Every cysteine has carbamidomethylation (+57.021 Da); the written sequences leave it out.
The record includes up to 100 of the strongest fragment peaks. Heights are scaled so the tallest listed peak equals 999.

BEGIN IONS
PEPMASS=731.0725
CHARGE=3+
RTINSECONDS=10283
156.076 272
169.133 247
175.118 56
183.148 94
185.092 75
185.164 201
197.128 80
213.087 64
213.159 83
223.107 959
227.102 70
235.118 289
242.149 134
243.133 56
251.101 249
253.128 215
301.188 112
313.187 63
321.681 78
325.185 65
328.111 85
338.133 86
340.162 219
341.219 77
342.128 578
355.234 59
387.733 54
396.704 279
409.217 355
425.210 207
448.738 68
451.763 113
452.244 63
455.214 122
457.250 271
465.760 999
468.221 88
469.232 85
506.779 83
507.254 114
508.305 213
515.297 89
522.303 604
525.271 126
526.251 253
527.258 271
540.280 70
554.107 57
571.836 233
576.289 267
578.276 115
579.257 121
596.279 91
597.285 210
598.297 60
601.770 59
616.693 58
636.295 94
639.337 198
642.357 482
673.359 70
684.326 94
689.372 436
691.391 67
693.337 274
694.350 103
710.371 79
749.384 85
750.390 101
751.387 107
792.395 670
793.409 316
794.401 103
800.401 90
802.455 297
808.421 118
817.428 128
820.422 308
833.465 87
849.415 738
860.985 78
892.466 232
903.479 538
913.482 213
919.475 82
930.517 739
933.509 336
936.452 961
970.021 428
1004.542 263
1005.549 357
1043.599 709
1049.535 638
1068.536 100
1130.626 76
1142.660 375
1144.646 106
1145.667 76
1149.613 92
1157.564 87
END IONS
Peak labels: y1 (156.076), y2 (253.128), y3 (340.162), y4 (468.221), y5 (596.279), y7 (792.395), y7^2+ (396.704), y8 (849.415), y8^2+ (425.210), y9 (936.452), y10 (1049.535), y10^2+ (525.271), b5 (576.289), b6 (689.372), b7 (802.455), b8 (930.517), b8^2+ (465.760), b9 (1043.599), b9^2+ (522.303), b10 (1142.660), b10^2+ (571.836), y2-18 (235.118), y5-17 (579.257), b8-17 (913.482), b8-17^2+ (457.250), b13-18^2+ (691.391), a2 (183.148), internal PV-28 (169.133), internal SP (185.092), internal LV-28 (185.164), internal PV (197.128), internal LV (213.159), internal LQ (242.149), internal PVQ (325.185), internal NLL (341.219), internal LLQ (355.234), internal PVQQS (540.280)
Likeliest peptide: LPHNNLLQLVISGPVQQSPH (prob. 0.99)
Modifications: none
Calculated mass: 2190.1909 Da
Share of listed intensity explained: 52%
Backbone bonds with an ion: 14 of 19
Protein: Integrator complex subunit 15 (INTS15, Q96N11)
Protein positions: 379-398
Organism: Homo sapiens
Measured neutral mass: 2190.196 Da
Stretches of unproven order: L1-N5, P14-V15

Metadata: The sample was obtained from Homo sapiens. Experimental condition: strain: K562; treatment: none (nuclear proteome); extract: nuclear extract, FASP digest; method: label-free, SAX fractionation; fraction: SAX pH 5. Fragmentation was carried out by HCD.